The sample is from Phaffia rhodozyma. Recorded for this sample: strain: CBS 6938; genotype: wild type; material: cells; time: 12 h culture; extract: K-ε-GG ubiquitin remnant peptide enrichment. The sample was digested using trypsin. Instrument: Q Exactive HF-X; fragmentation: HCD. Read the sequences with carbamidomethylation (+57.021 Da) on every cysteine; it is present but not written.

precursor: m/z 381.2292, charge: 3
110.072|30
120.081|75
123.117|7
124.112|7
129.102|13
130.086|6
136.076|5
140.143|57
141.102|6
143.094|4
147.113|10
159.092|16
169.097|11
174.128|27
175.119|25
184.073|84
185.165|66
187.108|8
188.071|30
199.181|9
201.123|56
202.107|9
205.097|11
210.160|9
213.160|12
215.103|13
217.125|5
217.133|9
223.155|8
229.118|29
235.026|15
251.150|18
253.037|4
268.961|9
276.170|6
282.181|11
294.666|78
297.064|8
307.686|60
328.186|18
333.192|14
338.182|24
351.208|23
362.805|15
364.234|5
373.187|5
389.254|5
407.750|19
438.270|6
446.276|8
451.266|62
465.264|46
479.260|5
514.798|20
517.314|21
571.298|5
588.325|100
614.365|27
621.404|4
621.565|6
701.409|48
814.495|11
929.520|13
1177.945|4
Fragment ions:
| m/z | ion |
|---|---|
| 175.119 | y1 +R |
| 338.182 | y2 +Y |
| 451.266 | y3 +L |
| 588.325 | y4 +H |
| 294.666 | y4^2 |
| 701.409 | y5 +L |
| 351.208 | y5^2 |
| 814.495 | y6 +L |
| 407.750 | y6^2 |
| 929.520 | y7 +D |
| 465.264 | y7^2 |
| 514.798 | y8^2 +V |
| 213.160 | b2 +LV |
| 328.186 | b3 +D |
| 571.298 | y4-NH3 |
| 185.165 | a2 |
| 187.108 | int(VD-CO) |
| 201.123 | int(DL-CO) |
| 215.103 | int(VD) |
| 223.155 | int(LH-CO) |
| 229.118 | int(DL) |
| 251.150 | int(LH) |
| 364.234 | int(LLH) |
| 479.260 | int(DLLH) |
| 110.072 | immonium H |
| 136.076 | immonium Y |
Peptide: LVDLLHLYR (confident, 99%)
Calculated mass: 1140.6655 Da | Share of listed intensity explained: 54% | Bonds covered: 8 of 8 | Protein: homocitrate synthase (A0A0F7SHU4) | Residues: 214-222 | Precursor neutral mass: 1140.666 Da